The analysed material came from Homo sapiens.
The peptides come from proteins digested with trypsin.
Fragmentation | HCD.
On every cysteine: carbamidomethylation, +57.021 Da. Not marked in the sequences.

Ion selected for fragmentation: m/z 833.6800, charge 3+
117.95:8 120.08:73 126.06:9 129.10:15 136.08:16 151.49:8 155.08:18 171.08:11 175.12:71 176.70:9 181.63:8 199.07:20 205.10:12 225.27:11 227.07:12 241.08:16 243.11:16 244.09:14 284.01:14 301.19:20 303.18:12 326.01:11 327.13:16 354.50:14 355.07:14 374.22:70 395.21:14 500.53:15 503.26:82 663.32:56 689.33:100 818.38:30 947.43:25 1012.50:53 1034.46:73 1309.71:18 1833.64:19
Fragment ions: 175.12 = y1 +R, 303.18 = y2 +Q, 374.22 = y3 +A, 503.26 = y4 +E, 689.33 = y5 +W, 818.38 = y6 +E, 947.43 = y7 +E, 1034.46 = y8 +S, 199.07 = b2-H2O, 327.13 = b3-H2O, 205.10 = int. GF, 244.09 = int. QD, 120.08 = Imm-F
Peptide: ESQDTVAENDDGGFSEEWEAQR
Estimated probability: 90%
Also possible: none
PTMs: none | Elemental formula: C102H147N29O45 | Error: +3.0 ppm | Explained intensity: 60% | Cleavages seen: 8 of 21 | Taxon: Homo sapiens | Neutral mass: 2498.018 Da | Order not fixed by the main ion series: E1-F14